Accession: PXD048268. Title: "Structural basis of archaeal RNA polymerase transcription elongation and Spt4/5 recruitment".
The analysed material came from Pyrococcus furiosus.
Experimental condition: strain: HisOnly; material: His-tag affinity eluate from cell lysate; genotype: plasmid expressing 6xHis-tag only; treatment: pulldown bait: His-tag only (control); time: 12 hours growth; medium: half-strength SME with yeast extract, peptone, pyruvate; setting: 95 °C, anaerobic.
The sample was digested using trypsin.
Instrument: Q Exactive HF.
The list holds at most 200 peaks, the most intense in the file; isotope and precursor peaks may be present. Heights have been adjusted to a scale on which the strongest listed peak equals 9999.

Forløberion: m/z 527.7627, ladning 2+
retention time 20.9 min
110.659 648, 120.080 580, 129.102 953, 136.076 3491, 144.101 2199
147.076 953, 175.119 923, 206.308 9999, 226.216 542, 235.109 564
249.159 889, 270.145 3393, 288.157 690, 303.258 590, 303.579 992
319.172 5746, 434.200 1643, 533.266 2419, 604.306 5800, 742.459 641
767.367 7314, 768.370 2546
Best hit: SSIYAVDGSR
Certainty: 0.99
Modified residues: none | Calculated monoisotopic mass: 1053.5091 Da
Marked peaks:
136.076 immonium Y
147.076 a2
175.119 y1
235.109 internal YA
270.145 b3-18
288.157 b3
319.172 y3
434.200 y4
533.266 y5
604.306 y6
767.367 y7
768.370 y7+i